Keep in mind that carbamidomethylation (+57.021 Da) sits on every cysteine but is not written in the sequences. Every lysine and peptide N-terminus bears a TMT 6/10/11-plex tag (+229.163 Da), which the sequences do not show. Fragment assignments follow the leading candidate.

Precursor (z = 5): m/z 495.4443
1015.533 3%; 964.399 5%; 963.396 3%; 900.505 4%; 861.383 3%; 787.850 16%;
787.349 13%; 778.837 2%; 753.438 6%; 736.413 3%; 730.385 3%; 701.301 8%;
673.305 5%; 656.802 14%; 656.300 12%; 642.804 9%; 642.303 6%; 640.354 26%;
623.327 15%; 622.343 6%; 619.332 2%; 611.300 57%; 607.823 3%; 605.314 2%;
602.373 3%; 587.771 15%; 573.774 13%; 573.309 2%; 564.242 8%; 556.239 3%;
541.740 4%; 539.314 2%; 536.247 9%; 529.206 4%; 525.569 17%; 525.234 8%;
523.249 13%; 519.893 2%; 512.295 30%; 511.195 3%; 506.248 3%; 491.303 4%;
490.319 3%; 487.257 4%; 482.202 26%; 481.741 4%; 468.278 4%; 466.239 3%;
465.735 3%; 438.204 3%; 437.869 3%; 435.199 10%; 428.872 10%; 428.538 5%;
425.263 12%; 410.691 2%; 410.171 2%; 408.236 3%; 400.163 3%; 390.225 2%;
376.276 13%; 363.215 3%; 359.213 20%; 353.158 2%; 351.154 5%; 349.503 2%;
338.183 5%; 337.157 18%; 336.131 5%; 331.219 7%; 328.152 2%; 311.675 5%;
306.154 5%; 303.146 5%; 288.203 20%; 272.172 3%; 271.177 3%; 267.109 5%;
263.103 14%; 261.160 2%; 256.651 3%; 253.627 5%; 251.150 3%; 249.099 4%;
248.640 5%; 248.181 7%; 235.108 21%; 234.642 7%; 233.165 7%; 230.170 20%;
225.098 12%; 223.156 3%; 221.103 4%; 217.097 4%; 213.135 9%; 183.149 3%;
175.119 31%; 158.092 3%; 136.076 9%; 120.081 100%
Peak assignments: y(1) 175.119, y(2) 288.203, y(3) 425.263, y(3)^2 213.135, y(4) 512.295, y(4)^2 256.651, y(5) 640.354, y(6) 753.438, y(7) 900.505, y(8) 1015.533, b(1) 359.213, b(2)^2 248.640, b(3) 611.300, b(3)^2 306.154, b(5)^2 465.735, b(6)^2 523.249, b(7)^2 587.771, b(8)^2 656.300, b(8)^3 437.869, b(10)^2 787.349, b(10)^3 525.234, y(1)-17 158.092, y(2)-17 271.177, y(3)-17 408.236, y(5)-18 622.343, y(5)-17 623.327, y(5)-18^2 311.675, y(6)-17 736.413, b(10)-17^2 778.837, a(1) 331.219, a(2) 468.278, internal HI-28 223.156, internal SH 225.098, internal FI-28 233.165, internal FD-28 235.108, internal EH-18 249.099, internal HI 251.150, internal FI 261.160, internal FD 263.103, internal EH 267.109, internal SHI 338.183, internal QSH 353.158, internal HFD 400.163, internal FDF 410.171, internal DYR 435.199, internal IQSH 466.239, internal DEHF 529.206, internal YRDE 564.242, imm F 120.081, imm Y 136.076, tag ion 230.170, b(8)^3 iso1 438.204, b(8)^2 iso1 656.802, b(10)^2 iso1 787.850
Putative peptide: EHDYRDEHFDFIQSHIR 99%
Calculated monoisotopic mass: 2472.1774 Da
Error: +3.1 ppm
Cleavages seen: 15 of 16
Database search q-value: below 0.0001
Protein: Cytoplasmic dynein 1 light intermediate chain 1 (Dync1li1, Q8R1Q8)
Residues: 256-272
Observed mass: 2472.185 Da

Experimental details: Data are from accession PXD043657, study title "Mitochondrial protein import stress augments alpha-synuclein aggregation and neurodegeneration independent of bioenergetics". In terms of species, the sample is from Mus musculus. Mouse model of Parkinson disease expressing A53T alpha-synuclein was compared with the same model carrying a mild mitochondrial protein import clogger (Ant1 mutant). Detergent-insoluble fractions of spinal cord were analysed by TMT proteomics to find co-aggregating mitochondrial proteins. The sample: material: spinal cord, Triton X-100 insoluble fraction; extract: 0.5% Triton X-100 insoluble fraction. The digesting enzyme was trypsin. Source instrument: Orbitrap Fusion Lumos.